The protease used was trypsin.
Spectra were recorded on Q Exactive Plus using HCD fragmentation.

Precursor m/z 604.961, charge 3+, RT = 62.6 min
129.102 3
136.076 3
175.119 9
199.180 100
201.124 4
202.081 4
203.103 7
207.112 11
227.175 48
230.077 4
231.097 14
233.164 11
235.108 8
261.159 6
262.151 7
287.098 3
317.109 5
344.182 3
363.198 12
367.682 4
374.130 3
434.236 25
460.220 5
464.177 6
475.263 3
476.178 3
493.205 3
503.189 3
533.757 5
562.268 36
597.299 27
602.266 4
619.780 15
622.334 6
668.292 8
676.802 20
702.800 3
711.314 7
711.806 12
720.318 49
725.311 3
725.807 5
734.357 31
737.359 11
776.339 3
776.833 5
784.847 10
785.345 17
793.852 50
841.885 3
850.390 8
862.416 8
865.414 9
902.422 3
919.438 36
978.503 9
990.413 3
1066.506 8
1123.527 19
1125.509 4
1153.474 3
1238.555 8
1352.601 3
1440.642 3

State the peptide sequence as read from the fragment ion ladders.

For the precursor at m/z 604.961 in charge state 3+, the neutral mass is 1811.861 Da.

Reading from the C-terminal end, the y series starts at water plus a proton (19.018):
y1 175.119: +156.101 = R
y2 262.151: +87.032 = S
y3 363.198: +101.047 = T
y4 434.236: +71.038 = A
y5 597.299: +163.063 = Y
y6 734.357: +137.058 = H
y7 862.416: +128.059 = Q
y8 919.438: +57.022 = G
y9 1066.506: +147.068 = F
y10 1123.527: +57.021 = G
y11 1238.555: +115.028 = D
y12 1352.601: +114.046 = N
End of the y ladder to MH+: 460.27 = a gap, not read here

These steps get as far as <460.27>NDGFGQHYATSR, leaving the gaps open.

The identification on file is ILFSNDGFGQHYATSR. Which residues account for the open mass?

ILFS weighs 460.269, for the gap of 460.27.
The peptide's calculated mass is 1811.859 Da.

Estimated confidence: almost certain
Annotated peaks:
a2 199.18
y14 2+ 793.85
y13 2+ 720.32
b2 227.18
y10 2+ 562.27
y8 919.44
y6 734.36
y5 597.30
y4 434.24
y12 2+ 676.80
y10 1123.53
y14-NH3 2+ 785.35
y11 2+ 619.78
y3 363.20
y13-NH3 2+ 711.81
int FS-CO 207.11
int LF-CO 233.16
y14-H2O 2+ 784.85
y1 175.12
y7 862.42
y11 1238.56
int FS 235.11
y12-NH3 2+ 668.29
y9 1066.51
y15 2+ 850.39
y2 262.15
y13-H2O 2+ 711.31
int FSND 464.18
int LF 261.16
y8 2+ 460.22
y9 2+ 533.76
int SND 317.11
int ND 230.08
y6 2+ 367.68
int SN 202.08
Imm-Y 136.08
y12 1352.60
int SNDG 374.13
int NDG 287.10
y15-NH3 2+ 841.89
Likely co-fragmented peptide: TELQDFVNSR (2+, m/z 604.80): b2 231.10, b3 344.18, y4 475.26, y5 622.33, y6 737.36, y7 865.41, y8 978.50